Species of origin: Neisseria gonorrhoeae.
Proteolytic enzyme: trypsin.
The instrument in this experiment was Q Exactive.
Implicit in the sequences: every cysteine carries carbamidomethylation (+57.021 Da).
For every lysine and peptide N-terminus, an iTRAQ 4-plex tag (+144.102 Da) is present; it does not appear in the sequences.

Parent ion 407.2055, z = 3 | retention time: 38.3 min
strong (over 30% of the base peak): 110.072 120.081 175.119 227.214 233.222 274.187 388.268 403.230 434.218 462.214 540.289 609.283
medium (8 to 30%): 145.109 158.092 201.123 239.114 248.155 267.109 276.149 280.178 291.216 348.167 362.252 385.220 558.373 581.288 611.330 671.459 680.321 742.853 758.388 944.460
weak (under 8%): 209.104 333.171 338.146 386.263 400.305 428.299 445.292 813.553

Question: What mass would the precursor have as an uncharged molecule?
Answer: 1218.595 Da, the result of (m/z minus 1.00728) times 3.

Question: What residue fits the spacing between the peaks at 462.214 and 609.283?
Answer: The observed gap, 147.069, agrees with the residue mass of phenylalanine (F), 147.068.

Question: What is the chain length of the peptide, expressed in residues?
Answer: Its length is 9 residues.

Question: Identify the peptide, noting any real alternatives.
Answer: MGEFAHEVR
Assignment confidence: 99%

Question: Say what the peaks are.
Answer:
175.119 → y(1) +R
274.187 → y(2) +V
403.230 → y(3) +E
540.289 → y(4) +H
611.330 → y(5) +A
758.388 → y(6) +F
944.460 → y(8) +GE
276.149 → b(1) +M
333.171 → b(2) +G
462.214 → b(3) +E
609.283 → b(4) +F
680.321 → b(5) +A
158.092 → y(1)-NH3
385.220 → y(3)-H2O
248.155 → a(1)
434.218 → a(3)
581.288 → a(4)
209.104 → internal AH
239.114 → internal HE-CO
267.109 → internal HE
338.146 → internal AHE
110.072 → immonium H
120.081 → immonium F
145.109 → whole tag

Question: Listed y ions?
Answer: y1, y2, y3, y4, y5, y6 and y8.

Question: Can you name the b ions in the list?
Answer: b1, b2, b3, b4 and b5.

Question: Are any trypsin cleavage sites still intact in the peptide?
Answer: Missed cleavages: none.

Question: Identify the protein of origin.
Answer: Glucose-6-phosphate isomerase 1 (pgi1, Q5F8P8), residues 124 to 132.